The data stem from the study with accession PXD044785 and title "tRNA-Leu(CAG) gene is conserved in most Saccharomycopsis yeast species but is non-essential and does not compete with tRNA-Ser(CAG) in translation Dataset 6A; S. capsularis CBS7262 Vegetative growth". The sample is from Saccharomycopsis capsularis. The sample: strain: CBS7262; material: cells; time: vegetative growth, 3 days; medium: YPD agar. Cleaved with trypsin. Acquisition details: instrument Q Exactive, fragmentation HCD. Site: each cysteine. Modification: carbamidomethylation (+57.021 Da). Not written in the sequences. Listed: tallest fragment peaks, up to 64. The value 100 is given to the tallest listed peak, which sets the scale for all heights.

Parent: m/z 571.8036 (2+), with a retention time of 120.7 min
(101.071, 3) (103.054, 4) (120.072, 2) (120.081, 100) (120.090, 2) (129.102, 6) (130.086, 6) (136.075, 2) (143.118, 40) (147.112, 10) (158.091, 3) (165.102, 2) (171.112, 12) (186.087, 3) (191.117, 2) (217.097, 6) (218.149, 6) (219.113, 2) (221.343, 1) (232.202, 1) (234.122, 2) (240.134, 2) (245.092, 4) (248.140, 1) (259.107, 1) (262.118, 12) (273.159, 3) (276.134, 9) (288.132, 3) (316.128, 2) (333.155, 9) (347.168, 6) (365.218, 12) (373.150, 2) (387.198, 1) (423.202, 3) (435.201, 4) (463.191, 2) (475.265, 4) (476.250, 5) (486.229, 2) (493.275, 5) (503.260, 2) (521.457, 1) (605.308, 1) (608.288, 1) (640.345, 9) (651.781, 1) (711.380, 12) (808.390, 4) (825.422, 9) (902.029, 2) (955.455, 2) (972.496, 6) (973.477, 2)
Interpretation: GLFNAFQFAK
Conf.: firm
Mods: none; Chemical formula: C56H79N13O13; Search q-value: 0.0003; From protein: Coatomer subunit zeta (DASC09_056680, A0AAV5QU86); Measured neutral mass: 1141.593 Da; Order not fixed by the main ion series: G1-L2
Peak assignments: [(101.07, "imm(Q)"), (120.08, "imm(F)"), (129.10, "y1-H2O"), (130.09, "y1-NH3"), (143.12, "a2"), (147.11, "y1"), (158.09, "int. NA-CO"), (171.11, "b2"), (186.09, "int. NA"), (191.12, "int. AF-CO"), (218.15, "y2"), (219.11, "int. AF"), (234.12, "int. FN-CO"), (248.14, "int. FQ-CO"), (262.12, "int. FN"), (276.13, "int. FQ"), (333.16, "int. FNA"), (347.17, "int. AFQ"), (365.22, "y3"), (423.20, "int. FQF"), (475.27, "y4-H2O"), (476.25, "y4-NH3"), (486.23, "b5-NH3"), (493.28, "y4"), (503.26, "b5"), (640.35, "y5"), (711.38, "y6"), (808.39, "y7-NH3"), (825.42, "y7"), (972.50, "y8")]